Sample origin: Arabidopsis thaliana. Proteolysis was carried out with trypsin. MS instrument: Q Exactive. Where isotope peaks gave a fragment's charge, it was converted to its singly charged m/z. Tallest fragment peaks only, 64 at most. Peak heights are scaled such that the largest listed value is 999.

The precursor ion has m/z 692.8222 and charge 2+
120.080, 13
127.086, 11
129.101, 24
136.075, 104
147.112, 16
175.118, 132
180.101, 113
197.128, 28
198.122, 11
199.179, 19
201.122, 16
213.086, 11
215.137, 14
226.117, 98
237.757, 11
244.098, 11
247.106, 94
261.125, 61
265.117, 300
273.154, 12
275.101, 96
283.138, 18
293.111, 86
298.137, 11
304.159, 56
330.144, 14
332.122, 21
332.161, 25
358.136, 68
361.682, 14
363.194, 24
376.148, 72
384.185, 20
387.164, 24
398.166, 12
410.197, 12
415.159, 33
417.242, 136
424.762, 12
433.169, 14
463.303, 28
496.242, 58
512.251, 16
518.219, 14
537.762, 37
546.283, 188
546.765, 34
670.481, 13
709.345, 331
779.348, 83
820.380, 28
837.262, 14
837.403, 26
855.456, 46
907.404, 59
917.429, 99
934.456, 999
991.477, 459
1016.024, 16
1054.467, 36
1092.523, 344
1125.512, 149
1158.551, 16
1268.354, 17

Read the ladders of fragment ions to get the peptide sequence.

Precursor m/z = 692.8222, charge = 2+, neutral mass = 1383.630 Da.

Reading from the C-terminal end, the y series starts at water plus a proton (19.018):
y1 175.118: +156.100 = R
y2 304.159: +129.041 = E
y3 417.242: +113.083 = L/I
y4 546.283: +129.041 = E
y5 709.345: +163.062 = Y
y6 837.403: +128.058 = Q
y7 934.456: +97.053 = P
y8 991.477: +57.021 = G
y9 1092.523: +101.046 = T
From the final y ion to the whole peptide (MH+): 292.11 = a gap that may be E + Y (this step gives no order)

These steps get as far as [292.11]TGPQYELER, leaving the gaps open. L = Leu or Ile.

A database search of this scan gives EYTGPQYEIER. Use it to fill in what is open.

- EY: calculated 292.106, observed 292.11
The peptide's calculated mass is 1383.631 Da.

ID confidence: high, 99%
Fragment matches:
mz,ion
136.075,imm Y
175.118,y1
198.122,int PQ-CO
226.117,int PQ
265.117,a2
275.101,b2-H2O
283.138,int GPQ
293.111,b2
304.159,y2
376.148,b3-H2O
384.185,int TGPQ
410.197,y6-H2O(2+)
417.242,y3
433.169,b4-H2O
496.242,y8(2+)
518.219,int PQYE
537.762,y9-H2O(2+)
546.283,y4
546.765,y9(2+)
709.345,y5
820.380,y6-NH3
837.403,y6
917.429,y7-NH3
934.456,y7
991.477,y8
1092.523,y9